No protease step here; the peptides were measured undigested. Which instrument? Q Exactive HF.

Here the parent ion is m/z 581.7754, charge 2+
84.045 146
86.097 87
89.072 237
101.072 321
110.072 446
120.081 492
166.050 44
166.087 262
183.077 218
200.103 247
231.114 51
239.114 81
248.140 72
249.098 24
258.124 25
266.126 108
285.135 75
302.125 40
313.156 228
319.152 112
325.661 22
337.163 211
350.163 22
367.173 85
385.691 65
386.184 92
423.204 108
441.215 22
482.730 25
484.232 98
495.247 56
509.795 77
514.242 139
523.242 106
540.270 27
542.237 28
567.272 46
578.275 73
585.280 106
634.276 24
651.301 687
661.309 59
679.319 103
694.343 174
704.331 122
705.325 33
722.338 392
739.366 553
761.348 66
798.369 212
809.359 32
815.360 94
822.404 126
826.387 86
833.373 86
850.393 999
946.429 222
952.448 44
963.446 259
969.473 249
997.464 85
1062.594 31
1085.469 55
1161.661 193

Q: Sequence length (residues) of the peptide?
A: It contains 9 residues.

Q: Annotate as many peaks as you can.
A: 166.087 = y1 +F; 313.156 = y2 +F; 441.215 = y3 +Q; 578.275 = y4 +H; 679.319 = y5 +T; 826.387 = y6 +F; 963.446 = y7 +H; 200.103 = b2 +AQ; 337.163 = b3 +H; 484.232 = b4 +F; 585.280 = b5 +T; 722.338 = b6 +H; 850.393 = b7 +Q; 997.464 = b8 +F; 423.204 = y3-H2O; 661.309 = y5-H2O; 809.359 = y6-NH3; 946.429 = y7-NH3; 183.077 = b2-NH3; 319.152 = b3-H2O; 567.272 = b5-H2O; 704.331 = b6-H2O; 833.373 = b7-NH3; 694.343 = a6; 822.404 = a7; 969.473 = a8; 239.114 = int. TH; 266.126 = int. QH; 285.135 = int. HF; 367.173 = int. THQ; 386.184 = int. HFT; 514.242 = int. QHFT; 523.242 = int. HFTH; 84.045 = imm. Q-NH3; 101.072 = imm. Q; 110.072 = imm. H; 120.081 = imm. F

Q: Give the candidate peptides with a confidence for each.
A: AQHFTHQFF (confident)

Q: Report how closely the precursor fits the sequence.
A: From the calculated m/z, 581.7751, an error of +0.6 ppm follows.

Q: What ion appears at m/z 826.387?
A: The annotation at m/z 826.387 is y6, which stands for the last 6 residues (FTHQFF), charge 1+.